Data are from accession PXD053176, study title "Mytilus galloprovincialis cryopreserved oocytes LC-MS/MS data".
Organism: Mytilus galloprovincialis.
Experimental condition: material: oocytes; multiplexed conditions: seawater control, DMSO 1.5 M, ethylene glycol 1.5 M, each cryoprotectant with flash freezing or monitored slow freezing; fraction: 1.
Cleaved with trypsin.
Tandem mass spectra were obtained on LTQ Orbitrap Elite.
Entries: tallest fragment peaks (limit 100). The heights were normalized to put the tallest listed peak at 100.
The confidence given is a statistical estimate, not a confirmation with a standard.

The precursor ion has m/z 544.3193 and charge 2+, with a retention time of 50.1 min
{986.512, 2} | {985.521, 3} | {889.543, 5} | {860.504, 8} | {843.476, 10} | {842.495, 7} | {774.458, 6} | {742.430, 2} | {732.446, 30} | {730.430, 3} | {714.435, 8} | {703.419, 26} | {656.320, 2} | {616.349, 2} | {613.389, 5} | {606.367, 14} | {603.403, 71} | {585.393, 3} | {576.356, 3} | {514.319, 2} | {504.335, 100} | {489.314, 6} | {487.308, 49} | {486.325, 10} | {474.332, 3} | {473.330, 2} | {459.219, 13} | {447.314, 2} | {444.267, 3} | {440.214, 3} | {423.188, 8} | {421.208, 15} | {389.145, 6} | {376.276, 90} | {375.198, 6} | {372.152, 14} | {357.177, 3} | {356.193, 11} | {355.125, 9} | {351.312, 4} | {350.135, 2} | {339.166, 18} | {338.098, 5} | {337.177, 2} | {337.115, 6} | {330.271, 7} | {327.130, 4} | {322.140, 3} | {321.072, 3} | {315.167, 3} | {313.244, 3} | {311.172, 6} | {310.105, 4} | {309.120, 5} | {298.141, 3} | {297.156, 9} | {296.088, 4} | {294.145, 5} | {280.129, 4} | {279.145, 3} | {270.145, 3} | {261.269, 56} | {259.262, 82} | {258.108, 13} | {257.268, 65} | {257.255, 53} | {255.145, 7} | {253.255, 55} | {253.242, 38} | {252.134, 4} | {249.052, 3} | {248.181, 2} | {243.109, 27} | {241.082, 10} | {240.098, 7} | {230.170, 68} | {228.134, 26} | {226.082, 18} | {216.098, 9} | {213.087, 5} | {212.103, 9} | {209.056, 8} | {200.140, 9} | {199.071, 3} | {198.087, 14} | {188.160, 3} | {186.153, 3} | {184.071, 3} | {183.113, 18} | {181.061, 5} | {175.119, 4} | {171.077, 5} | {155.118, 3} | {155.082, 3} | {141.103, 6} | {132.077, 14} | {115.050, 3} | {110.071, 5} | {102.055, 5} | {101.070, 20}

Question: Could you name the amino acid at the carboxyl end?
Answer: K (lysine).

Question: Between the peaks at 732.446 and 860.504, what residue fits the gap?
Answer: The residue matching the gap of 128.058 is glutamine (Q), residue mass 128.059.

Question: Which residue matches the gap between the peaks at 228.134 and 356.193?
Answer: gap=128.059; residue=glutamine (Q); residue mass=128.059

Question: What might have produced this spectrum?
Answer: INQEVQK[+229.1629], 0.99

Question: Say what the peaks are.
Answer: 101.070 immonium Q, 102.055 immonium E, 200.140 a2, 228.134 b2, 230.170 whole tag, 339.166 b3-NH3, 356.193 b3, 357.177 QEV internal, 372.152 NQE internal, 376.276 y1, 486.325 y2-H2O, 487.308 y2-NH3, 504.335 y2, 585.393 y3-H2O, 603.403 y3, 714.435 y4-H2O, 732.446 y4, 842.495 y5-H2O, 843.476 y5-NH3, 860.504 y5

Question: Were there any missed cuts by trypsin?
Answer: Count: 0.

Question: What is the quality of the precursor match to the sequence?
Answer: Since the calculated m/z is 544.3191, the error works out to +0.4 ppm.

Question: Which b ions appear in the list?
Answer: b2 and b3.